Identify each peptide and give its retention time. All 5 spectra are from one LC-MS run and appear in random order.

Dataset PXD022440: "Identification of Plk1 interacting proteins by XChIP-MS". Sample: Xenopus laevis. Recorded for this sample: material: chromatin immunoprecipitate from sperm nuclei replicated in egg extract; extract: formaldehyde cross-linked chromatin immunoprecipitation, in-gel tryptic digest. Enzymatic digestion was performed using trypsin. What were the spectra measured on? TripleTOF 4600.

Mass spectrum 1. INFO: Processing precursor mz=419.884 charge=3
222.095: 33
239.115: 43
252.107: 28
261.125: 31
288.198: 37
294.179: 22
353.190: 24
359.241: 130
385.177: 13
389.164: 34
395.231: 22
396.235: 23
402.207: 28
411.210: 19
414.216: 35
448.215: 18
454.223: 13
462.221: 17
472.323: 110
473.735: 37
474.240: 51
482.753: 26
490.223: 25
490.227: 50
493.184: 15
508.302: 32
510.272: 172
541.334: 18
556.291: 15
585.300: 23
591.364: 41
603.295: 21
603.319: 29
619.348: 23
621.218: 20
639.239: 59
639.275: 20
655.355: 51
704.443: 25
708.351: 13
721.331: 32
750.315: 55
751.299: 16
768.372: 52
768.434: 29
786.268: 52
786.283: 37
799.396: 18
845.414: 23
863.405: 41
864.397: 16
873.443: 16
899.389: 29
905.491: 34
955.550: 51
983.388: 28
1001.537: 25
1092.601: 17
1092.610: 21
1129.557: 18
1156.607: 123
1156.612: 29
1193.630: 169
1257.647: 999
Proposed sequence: THGGHLM[Oxidation]LTFK (high)
Interpreted peaks:
239.12 b2
294.18 y2
395.23 y3
414.22 parent-NH3^3
462.22 a5
473.74 b9-H2O^2
490.22 b5
510.27 y9^2
585.30 b6-H2O
603.30 b6
655.36 y5
768.43 y6
845.41 b8-H2O
863.41 b8
905.49 y7
1001.54 y9-H2O
1092.60 y10-CH4SO
1156.61 y10
1257.65 parent
RT (min): 37.5

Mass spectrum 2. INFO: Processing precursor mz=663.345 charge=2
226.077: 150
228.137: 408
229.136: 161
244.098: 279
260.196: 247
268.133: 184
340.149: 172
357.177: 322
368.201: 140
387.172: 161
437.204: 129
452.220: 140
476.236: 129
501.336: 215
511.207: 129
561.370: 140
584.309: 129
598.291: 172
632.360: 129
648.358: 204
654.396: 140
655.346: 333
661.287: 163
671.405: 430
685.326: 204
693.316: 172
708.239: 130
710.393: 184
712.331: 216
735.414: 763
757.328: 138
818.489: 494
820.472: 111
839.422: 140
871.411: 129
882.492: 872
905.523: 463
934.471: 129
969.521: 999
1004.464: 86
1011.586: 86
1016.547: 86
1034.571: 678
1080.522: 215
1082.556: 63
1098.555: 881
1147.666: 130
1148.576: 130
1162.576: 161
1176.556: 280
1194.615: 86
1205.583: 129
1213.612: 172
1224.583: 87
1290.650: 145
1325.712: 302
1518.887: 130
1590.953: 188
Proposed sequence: LNESFSM[Oxidation]QLLK (high)
Interpreted peaks:
228.14 b2
260.20 y2
340.15 b3-NH3
357.18 b3
368.20 y6^2
501.34 y4
598.29 y10-NH3^2
661.29 b6-NH3
735.41 y6
882.49 y7
969.52 y8
1080.52 y9-H2O
1098.56 y9
RT (min): 88.4

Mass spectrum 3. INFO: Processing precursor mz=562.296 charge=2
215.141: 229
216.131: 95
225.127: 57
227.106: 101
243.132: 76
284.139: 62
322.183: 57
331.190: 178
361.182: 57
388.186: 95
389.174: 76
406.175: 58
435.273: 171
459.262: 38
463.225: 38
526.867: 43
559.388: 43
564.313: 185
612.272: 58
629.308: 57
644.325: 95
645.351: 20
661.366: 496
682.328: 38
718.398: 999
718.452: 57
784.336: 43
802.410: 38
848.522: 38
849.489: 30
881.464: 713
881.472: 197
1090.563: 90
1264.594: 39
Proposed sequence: ELYGPELFR (high)
Interpreted peaks:
215.14 a2
225.13 b2-H2O
227.11 int PE
243.13 b2
322.18 y2
331.19 y5^2
388.19 b3-H2O
435.27 y3
463.23 b4
564.31 y4
661.37 y5
718.40 y6
802.41 b7
881.46 y7
RT (min): 105.7

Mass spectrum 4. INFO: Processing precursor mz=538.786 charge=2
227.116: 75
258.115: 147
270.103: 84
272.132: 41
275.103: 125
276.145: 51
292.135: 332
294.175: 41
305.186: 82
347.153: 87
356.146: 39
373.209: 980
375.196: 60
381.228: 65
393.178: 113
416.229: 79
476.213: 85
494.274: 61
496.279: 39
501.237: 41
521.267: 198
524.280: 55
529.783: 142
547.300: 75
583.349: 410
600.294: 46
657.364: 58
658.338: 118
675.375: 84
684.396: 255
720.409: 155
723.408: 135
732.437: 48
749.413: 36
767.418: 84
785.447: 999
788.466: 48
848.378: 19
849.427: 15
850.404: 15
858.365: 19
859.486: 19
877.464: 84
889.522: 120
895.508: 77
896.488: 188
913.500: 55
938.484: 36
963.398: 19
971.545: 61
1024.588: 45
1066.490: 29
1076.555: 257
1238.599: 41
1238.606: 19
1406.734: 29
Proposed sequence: YQTTPLPEK (high)
Interpreted peaks:
275.10 b2-NH3
373.21 y3
393.18 b3
476.21 b4-H2O
529.78 parent-H2O^2
583.35 y5
684.40 y6
785.45 y7
896.49 y8-NH3
913.50 y8
RT (min): 46.1

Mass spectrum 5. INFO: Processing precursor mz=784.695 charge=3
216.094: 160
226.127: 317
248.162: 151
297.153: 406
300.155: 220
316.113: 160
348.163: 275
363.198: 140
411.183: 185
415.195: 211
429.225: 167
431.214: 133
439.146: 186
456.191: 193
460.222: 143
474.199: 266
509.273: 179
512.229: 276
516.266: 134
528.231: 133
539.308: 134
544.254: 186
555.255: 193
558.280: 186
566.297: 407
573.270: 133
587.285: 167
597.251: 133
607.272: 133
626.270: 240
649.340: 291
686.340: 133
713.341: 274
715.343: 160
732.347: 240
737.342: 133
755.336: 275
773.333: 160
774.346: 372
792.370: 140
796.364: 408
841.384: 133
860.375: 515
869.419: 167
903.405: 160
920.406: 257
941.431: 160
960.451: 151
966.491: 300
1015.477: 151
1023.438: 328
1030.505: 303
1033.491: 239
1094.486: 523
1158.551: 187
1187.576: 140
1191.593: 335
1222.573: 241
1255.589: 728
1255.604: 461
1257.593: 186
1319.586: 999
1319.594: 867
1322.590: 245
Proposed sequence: SAGEEVAEFLPGAAYM[Oxidation]M[Oxidation]GFNTK (high)
Interpreted peaks:
216.09 b3
248.16 y2
300.16 int EVA
316.11 int GEE
348.16 y6-H2O^2
460.22 int PGAAY
509.27 y4
512.23 y8^2
555.26 b6-H2O
566.30 y5
626.27 b7-H2O
713.34 y6
755.34 b8-H2O
773.33 b8
860.38 y7
920.41 b9
1015.48 b10-H2O
1023.44 y8
1033.49 b10
1094.49 y9
1187.58 b12
1255.59 y12-CH4SO
1319.59 y12
RT (min): 129.4